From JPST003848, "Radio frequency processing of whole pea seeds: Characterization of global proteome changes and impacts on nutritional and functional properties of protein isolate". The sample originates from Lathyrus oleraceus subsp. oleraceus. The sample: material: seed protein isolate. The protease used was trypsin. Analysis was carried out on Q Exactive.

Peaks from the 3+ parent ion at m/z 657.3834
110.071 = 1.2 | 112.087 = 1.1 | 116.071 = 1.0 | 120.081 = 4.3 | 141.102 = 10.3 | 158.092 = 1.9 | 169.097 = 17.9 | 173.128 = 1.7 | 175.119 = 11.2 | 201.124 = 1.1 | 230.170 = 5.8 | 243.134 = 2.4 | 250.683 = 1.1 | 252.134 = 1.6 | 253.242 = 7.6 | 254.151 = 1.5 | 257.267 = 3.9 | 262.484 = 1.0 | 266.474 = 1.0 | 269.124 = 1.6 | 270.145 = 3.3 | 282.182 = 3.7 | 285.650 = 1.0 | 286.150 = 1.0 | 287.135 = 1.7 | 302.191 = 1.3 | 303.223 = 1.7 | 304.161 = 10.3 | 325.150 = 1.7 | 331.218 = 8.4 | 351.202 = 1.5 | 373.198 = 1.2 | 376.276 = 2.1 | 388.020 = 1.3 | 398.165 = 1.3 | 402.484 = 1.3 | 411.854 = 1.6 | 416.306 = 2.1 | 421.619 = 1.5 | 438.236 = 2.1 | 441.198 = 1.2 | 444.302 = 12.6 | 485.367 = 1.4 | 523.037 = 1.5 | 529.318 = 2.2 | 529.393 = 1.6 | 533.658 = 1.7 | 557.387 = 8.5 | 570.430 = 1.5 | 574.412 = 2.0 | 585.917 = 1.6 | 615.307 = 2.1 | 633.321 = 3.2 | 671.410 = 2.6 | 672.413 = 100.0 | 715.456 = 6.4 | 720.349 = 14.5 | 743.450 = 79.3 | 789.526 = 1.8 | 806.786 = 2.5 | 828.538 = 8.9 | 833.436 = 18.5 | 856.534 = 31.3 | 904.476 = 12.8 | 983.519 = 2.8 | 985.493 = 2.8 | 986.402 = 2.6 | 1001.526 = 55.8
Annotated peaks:
175.119,y1+ +R
304.161,y2+ +E
633.321,y5+ +SLE
720.349,y6+ +S
833.436,y7+ +L
904.476,y8+ +A
1001.526,y9+ +P
331.218,b1+ +(tmt)-T
444.302,b2+ +L
557.387,b3+ +L
672.413,b4+ +D
743.450,b5+ +A
856.534,b6+ +L
158.092,y1-NH3+
286.150,y2-H2O+
287.135,y2-NH3+
615.307,y5-H2O+
983.519,y9-H2O+
303.223,a1+
416.306,a2+
529.393,a3+
715.456,a5+
828.538,a6+
141.102,internal-PA-CO
169.097,internal-PA
173.128,internal-LS-CO
201.124,internal-LS
243.134,internal-LE
282.182,internal-IPA
112.087,Imm-R-NH3
230.170,whole tag
Peptide call: (tmt)-TLLDALIPALSSLEER (confident, 99%)
Mods: a TMT 6/10/11-plex tag on the N-terminus
Calculated mass: 1969.1298 Da
Cleavages seen: 13 of 15
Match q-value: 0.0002
Observed mass: 1969.128 Da